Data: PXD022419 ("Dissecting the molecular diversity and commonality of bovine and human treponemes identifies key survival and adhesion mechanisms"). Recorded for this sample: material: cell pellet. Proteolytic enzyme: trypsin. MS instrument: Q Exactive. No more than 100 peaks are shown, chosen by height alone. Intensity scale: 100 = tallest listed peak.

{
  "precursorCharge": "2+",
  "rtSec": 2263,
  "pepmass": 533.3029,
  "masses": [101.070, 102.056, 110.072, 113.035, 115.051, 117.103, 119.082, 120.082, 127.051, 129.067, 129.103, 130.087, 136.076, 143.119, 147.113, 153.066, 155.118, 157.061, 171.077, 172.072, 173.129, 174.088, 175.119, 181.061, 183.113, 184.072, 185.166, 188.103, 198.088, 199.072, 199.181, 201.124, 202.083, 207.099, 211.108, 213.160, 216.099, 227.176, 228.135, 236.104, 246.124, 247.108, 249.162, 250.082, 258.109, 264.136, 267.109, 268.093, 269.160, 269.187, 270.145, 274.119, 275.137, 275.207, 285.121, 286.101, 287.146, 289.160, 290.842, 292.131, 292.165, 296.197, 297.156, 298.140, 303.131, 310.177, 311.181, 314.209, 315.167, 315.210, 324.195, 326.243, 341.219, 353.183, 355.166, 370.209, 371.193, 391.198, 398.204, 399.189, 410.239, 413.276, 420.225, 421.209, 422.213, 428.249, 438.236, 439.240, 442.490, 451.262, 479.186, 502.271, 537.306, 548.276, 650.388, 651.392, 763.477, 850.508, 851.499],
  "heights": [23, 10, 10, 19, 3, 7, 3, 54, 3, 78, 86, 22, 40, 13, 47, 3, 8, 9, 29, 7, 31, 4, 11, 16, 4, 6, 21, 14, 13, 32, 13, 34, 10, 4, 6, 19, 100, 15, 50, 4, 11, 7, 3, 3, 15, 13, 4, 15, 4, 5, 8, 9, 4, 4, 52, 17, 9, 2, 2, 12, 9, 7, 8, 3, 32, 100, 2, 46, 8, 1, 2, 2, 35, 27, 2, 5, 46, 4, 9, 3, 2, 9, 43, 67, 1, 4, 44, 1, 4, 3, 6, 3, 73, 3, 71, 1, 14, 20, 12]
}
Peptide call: TNSLIVQYK
Confidence: 99%
Formula: C48H80N12O15 | Theoretical neutral mass: 1064.5866 Da | Cleavages seen: 7 of 8 | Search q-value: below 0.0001
Explained peaks: 216.099 = b_2, 310.177 = y_2, 129.103 = y_1-H2O, 537.306 = y_4, 650.388 = y_5, 421.209 = y_3-NH3, 285.121 = b_3-H2O, 228.135 = int VQ, 147.113 = y_1, 314.209 = int SLI, 438.236 = y_3, 420.225 = y_3-H2O, 136.076 = Imm-Y, 341.219 = int IVQ, 201.124 = int SL, 303.131 = b_3, 199.072 = b_2-NH3, 173.129 = int SL-CO, 101.070 = Imm-Q, 130.087 = y_1-NH3, 185.166 = int IV-CO, 850.508 = y_7, 213.160 = int IV, 227.176 = int LI, 188.103 = a_2, 763.477 = y_6, 199.181 = int LI-CO, 264.136 = int QY-CO, 198.088 = b_2-H2O, 292.131 = int QY, 202.083 = int NS, 413.276 = int SLIV, 398.204 = b_4-H2O, 292.165 = y_2-H2O, 297.156 = int NSL-H2O, 315.167 = int NSL, 296.197 = int SLI-H2O, 184.072 = int NS-H2O, 391.198 = int VQY, 275.137 = a_3, 183.113 = int SL-H2O, 174.088 = int NS-CO, 269.160 = y_4^2+, 428.249 = int NSLI, 399.189 = b_4-NH3, 326.243 = int LIV, 311.181 = y_2 isotope, 315.210 = int SLI isotope, 651.392 = y_5 isotope, 439.240 = y_3 isotope, 422.213 = y_3-NH3 isotope